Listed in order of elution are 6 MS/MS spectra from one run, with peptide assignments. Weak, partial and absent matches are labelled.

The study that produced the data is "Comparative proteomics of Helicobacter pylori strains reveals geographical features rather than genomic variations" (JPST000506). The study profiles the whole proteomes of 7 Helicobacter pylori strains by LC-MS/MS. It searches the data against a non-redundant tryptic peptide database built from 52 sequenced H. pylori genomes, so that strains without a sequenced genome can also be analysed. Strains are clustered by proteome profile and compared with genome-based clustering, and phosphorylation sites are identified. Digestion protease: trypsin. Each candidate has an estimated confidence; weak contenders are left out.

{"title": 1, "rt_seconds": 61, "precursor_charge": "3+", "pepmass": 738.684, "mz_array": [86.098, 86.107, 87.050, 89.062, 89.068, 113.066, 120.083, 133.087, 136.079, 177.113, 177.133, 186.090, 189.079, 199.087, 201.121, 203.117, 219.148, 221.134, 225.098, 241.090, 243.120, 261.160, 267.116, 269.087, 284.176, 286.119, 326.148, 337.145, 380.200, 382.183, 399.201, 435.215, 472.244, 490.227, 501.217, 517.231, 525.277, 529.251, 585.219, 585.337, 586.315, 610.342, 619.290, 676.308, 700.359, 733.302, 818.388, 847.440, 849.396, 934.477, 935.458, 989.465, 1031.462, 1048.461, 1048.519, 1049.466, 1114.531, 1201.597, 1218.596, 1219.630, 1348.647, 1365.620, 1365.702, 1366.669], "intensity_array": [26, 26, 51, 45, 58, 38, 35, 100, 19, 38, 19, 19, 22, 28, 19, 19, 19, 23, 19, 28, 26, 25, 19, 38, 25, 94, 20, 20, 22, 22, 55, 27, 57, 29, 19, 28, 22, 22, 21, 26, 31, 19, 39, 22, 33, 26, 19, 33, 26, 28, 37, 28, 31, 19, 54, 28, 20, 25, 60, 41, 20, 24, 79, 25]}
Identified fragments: 284.18 -> y2 +HK, 472.24 -> y4 +TS, 585.34 -> y5 +I, 700.36 -> y6 +D, 847.44 -> y7 +F, 934.48 -> y8 +S, 1048.52 -> y9 +N, 1218.60 -> y11 +GL, 1365.70 -> y12 +F, 286.12 -> b2 +[+57.0215]-NN, 399.20 -> b3 +L, 619.29 -> b5 +YG, 849.40 -> b7 +MV, 1031.46 -> y9-17, 1201.60 -> y11-17, 1348.65 -> y12-17, 818.39 -> y15-17^2+, 269.09 -> b2-17, 382.18 -> b3-17, 733.30 -> b6-17, 225.10 -> int(SH), 326.15 -> int(TSH), 86.10 -> immonium L/I, 120.08 -> immonium F, 136.08 -> immonium Y
Plausible peptides: {"[+57.0215]-NNLYGMVFGLNSFDITSHK": "70%", "something unlisted": "30%"}

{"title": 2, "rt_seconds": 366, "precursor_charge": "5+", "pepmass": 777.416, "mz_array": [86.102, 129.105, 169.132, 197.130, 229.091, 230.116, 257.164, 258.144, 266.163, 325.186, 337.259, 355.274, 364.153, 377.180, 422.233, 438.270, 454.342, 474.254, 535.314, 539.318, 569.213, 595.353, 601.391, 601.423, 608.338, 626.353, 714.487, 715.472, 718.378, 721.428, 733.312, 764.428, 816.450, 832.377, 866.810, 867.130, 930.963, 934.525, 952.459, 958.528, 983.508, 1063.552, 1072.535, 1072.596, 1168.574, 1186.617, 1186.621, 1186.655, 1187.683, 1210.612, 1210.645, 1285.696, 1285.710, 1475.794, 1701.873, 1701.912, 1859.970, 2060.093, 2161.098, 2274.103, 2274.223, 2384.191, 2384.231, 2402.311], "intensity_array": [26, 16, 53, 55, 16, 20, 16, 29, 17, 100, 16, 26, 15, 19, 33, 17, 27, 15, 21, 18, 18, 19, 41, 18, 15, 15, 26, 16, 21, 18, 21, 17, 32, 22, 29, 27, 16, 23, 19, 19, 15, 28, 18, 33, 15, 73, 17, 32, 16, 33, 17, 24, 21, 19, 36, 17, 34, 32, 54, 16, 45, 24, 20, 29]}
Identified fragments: 422.23 -> y3 +FQK, 535.31 -> y4 +I, 764.43 -> y6 +TQ, 934.53 -> y8 +GL, 1210.65 -> y10 +FE, 1475.79 -> y12 +HK, 1701.91 -> y14 +PE, 1859.97 -> y16 +SA, 2060.09 -> y18 +SI, 2161.10 -> y19 +T, 2274.22 -> y20 +L, 2402.31 -> y21 +Q, 866.81 -> y23^3+ +PV, 355.27 -> b3 +KLI, 454.34 -> b4 +V, 714.49 -> b6 +FL, 1072.60 -> b9 +NEN[+0.9840], 1186.66 -> b10 +N, 1285.71 -> b11 +V, 258.14 -> y2-17, 1072.54 -> y19-17^2+, 2384.23 -> y21-18, 337.26 -> b3-18, 169.13 -> b3-18^2+, 197.13 -> int(VP), 266.16 -> int(HK), 325.19 -> int(PVQ), 438.27 -> int(PVQL), 539.32 -> int(PVQLT), 626.35 -> int(PVQLTS)
Plausible peptides: {"KLIVFLNEN[+0.9840]NVPVQLTSISAPEHKFEGLTQIFQK": "60%", "KLIVFLN[+0.9840]ENNVPVQLTSISAPEHKFEGLTQIFQK": "30%", "KLIVFLNENN[+0.9840]VPVQLTSISAPEHKFEGLTQIFQK": "5%"}
The peaks do not settle the modification site.

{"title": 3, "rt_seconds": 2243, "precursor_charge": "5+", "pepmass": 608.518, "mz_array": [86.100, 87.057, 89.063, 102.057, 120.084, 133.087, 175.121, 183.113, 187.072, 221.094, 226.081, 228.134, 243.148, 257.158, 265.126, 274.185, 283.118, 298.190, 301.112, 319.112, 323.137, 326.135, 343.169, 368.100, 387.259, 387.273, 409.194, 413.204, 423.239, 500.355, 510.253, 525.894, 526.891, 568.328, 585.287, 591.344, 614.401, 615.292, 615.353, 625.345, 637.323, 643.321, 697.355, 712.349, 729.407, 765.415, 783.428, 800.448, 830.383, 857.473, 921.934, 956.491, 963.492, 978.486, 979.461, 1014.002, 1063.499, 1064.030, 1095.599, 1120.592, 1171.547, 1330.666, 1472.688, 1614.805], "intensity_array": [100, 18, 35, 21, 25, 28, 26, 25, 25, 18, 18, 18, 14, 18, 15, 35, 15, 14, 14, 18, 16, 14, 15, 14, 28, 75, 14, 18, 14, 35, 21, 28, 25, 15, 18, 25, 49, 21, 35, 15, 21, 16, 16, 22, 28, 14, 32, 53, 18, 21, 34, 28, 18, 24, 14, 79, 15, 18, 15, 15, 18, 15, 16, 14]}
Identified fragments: 175.12 -> y1 +R, 274.19 -> y2 +V, 387.27 -> y3 +L, 500.36 -> y4 +I, 614.40 -> y5 +N, 800.45 -> y7 +GE, 712.35 -> b6, 956.49 -> b8 +PF, 921.93 -> b15^2+, 978.49 -> b16^2+ +I, 1014.00 -> b17^2+ +A, 257.16 -> y2-17, 783.43 -> y7-17, 1472.69 -> b12-18, 87.06 -> immonium N
Plausible peptides: {"[+57.0215]-SPLDNKPFEEYLHSQIAVIGENILVR": "35%", "something unlisted": "65%"}

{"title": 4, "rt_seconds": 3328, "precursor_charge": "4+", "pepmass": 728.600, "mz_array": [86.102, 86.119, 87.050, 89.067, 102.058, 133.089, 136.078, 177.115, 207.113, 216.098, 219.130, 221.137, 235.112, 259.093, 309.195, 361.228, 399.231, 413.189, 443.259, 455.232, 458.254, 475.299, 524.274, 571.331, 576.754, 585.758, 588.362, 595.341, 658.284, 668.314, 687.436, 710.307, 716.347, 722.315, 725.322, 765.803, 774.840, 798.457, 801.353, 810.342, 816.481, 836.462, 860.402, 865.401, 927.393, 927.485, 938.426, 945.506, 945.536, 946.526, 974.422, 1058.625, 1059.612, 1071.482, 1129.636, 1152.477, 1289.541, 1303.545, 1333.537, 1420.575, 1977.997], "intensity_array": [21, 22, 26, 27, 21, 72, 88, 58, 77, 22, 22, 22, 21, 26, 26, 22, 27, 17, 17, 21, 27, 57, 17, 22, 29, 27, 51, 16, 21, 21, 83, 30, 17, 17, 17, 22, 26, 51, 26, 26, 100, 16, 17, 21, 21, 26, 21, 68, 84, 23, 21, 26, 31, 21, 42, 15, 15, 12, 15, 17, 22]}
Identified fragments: 588.36 -> y5, 687.44 -> y6 +V, 816.48 -> y7 +E, 945.54 -> y8 +E, 1058.63 -> y9 +L, 1129.64 -> y10 +A, 235.11 -> b2 +YA, 1071.48 -> b9, 1303.55 -> b11 +TM, 927.39 -> b16^2+, 458.25 -> y4-17, 798.46 -> y7-18, 207.11 -> a2, 136.08 -> immonium Y
Plausible peptides: {"YAPLSDEH[+57.0215]TTMTYSQALEEVLNTLK": "20%", "[+57.0215]-YAPLSDEHTTMTYSQALEEVLNTLK": "5%", "YAPLSDE[+57.0215]HTTMTYSQALEEVLNTLK": "5%", "YAPLSD[+57.0215]EHTTMTYSQALEEVLNTLK": "5%", "something unlisted": "65%"}
The peaks do not settle the modification site.

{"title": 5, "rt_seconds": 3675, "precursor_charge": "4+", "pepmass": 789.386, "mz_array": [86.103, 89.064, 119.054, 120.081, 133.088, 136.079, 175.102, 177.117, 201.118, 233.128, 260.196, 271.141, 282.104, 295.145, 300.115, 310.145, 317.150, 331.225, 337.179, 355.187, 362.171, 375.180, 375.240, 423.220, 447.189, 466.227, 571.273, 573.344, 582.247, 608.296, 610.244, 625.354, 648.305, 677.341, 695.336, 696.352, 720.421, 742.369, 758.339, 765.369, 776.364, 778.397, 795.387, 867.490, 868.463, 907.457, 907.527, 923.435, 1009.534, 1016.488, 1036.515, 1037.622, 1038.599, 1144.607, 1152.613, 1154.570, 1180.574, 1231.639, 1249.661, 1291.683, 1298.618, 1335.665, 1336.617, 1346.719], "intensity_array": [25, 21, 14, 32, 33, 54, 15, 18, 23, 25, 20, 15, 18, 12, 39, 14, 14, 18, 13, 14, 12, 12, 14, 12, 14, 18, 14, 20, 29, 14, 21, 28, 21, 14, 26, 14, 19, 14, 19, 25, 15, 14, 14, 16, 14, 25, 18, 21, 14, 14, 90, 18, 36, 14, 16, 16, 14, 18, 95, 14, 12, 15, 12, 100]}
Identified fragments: 260.20 -> y2 +LK, 331.23 -> y3 +A, 573.34 -> y5 +EI, 720.42 -> y6 +F, 867.49 -> y7 +F, 1037.62 -> y9 +GL, 1152.61 -> y10 +N[+0.9840], 1249.66 -> y11 +P, 625.35 -> y11^2+, 1346.72 -> y12 +P, 608.30 -> b5, 695.34 -> b6 +S, 1036.52 -> b9 +VLE, 1335.67 -> b12 +PSD, 1231.64 -> y11-18, 282.10 -> int(PSD-18), 300.12 -> int(PSD), 610.24 -> int(PSDFY), 120.08 -> immonium F
Plausible peptides: {"IEEVHSVLEPSDFYYPPN[+0.9840]GLFFEIALK": "85%", "something unlisted": "15%"}

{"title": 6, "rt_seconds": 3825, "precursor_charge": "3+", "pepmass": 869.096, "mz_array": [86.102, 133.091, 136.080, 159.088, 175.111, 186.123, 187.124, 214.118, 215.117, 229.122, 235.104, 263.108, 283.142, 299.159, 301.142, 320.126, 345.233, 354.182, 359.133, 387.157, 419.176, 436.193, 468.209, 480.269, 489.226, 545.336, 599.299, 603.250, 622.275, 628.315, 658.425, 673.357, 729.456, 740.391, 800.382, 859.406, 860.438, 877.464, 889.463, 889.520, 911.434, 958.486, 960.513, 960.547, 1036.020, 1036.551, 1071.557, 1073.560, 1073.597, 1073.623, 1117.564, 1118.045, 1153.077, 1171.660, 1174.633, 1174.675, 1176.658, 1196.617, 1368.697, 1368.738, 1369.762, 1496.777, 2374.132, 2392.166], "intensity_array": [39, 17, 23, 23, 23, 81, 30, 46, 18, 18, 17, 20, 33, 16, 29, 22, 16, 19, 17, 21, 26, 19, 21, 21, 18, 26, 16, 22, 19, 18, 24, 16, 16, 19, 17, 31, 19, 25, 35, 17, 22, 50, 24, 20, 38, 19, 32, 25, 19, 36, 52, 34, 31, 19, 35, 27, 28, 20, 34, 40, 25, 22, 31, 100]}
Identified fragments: 545.34 -> y5, 658.43 -> y6 +L, 729.46 -> y7 +A, 960.51 -> y9 +AC[+57.0215], 1073.62 -> y10 +L, 1174.68 -> y11 +T, 1368.74 -> y12 +H[+57.0215], 1496.78 -> y13 +Q, 877.46 -> y16^2+ +SVA, 1036.02 -> y19^2+ +STE, 1117.56 -> y20^2+ +Y, 1153.08 -> y21^2+ +A, 2392.17 -> y22 +S, 1196.62 -> y22^2+, 214.12 -> b2 +NV, 622.28 -> b6, 2374.13 -> b22, 215.12 -> y2-17, 740.39 -> y13-17^2+, 283.14 -> b3-18, 354.18 -> b4-18, 186.12 -> a2, 235.10 -> int(AY)
Plausible peptides: {"NVSAYSTESVAQH[+57.0215]TLAC[+57.0215]ALSLLGR": "90%"}